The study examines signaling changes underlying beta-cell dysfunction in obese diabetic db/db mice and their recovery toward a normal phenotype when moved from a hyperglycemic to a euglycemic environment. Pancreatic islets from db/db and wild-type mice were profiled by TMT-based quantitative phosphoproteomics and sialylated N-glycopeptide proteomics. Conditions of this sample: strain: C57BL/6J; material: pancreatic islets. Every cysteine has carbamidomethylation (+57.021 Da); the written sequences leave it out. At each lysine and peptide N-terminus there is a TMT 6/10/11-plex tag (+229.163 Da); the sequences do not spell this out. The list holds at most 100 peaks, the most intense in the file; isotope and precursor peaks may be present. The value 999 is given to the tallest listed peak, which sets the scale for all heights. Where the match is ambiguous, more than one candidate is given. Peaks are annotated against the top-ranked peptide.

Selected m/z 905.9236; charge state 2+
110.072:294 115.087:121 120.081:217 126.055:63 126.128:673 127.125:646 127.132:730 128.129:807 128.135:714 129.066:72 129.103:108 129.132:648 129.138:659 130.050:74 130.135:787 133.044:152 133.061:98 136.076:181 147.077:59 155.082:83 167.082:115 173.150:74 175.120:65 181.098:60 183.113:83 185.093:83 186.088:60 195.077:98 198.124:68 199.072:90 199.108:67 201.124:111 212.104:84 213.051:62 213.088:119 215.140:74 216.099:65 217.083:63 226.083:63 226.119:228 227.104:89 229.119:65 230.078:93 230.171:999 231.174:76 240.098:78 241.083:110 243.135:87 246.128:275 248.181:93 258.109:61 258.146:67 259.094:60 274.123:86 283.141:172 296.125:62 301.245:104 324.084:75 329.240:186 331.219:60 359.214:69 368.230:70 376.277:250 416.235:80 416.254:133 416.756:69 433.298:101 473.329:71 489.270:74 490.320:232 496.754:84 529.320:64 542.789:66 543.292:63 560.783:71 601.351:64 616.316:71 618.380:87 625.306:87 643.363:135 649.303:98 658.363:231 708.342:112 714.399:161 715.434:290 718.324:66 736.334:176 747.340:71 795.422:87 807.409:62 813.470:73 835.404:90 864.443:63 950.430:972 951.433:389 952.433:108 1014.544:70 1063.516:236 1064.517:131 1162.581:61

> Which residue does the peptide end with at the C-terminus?
Asparagine [N].

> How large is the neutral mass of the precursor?
Neutral mass: 1809.833 Da; formula: (m/z − 1.00728) × 2.

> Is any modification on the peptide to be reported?
The answer is no.

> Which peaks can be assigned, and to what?
133.06 y1, 329.24 b1, 489.27 b2, 649.30 b3, 736.33 b4, 835.40 b5, 950.43 b6, 1063.52 b7, 1162.58 b8, 230.08 y2-NH3, 718.32 b4-H2O, 301.25 a1, 708.34 a4, 807.41 a5, 133.04 imm(C(cam)), 230.17 cleaved tag, 126.13 tag reporter, 127.13 tag reporter, 127.13 tag reporter, 128.13 tag reporter, 128.14 tag reporter, 129.13 tag reporter, 129.14 tag reporter, 130.14 tag reporter, 231.17 cleaved tag 13C, 951.43 b6 13C, 952.43 b6 13C2, 1064.52 b7 13C

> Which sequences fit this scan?
VCCSVDLVCLENN
Confidence: 0.99

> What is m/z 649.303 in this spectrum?
m/z 649.303 is b3: the first 3 residues (VCC), charge 1+.

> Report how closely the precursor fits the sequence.
The computed m/z is 905.9204; the error is therefore +3.5 ppm.